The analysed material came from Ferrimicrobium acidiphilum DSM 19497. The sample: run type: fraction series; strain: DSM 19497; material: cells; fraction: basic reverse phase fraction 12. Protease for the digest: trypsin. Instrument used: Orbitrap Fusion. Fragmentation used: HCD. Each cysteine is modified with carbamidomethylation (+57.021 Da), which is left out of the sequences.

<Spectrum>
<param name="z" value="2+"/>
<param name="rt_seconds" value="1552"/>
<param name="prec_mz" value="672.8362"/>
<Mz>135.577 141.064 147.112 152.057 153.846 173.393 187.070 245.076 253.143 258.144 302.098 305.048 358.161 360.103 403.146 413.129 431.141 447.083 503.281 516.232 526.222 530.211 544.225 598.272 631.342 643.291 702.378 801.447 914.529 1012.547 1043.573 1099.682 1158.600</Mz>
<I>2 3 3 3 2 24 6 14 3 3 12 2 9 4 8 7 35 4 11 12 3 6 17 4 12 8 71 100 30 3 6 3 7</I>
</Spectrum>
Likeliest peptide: ADDEIVAQDLQK
Match confidence: very strong
Mods: none
Monoisotopic mass: 1343.6569 Da
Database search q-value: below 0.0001
Measured neutral mass: 1343.658 Da
Order not fixed by the main ion series: A1-D2, D9-Q11
Assignments: {"147.11": "y1", "503.28": "y4", "631.34": "y5", "702.38": "y6", "801.45": "y7", "914.53": "y8", "1043.57": "y9", "1158.60": "y10", "187.07": "b2", "302.10": "b3", "431.14": "b4", "544.23": "b5", "643.29": "b6", "258.14": "y2-NH3", "413.13": "b4-H2O", "403.15": "a4", "516.23": "a5", "245.08": "int DE", "358.16": "int DEI", "360.10": "int DDE"}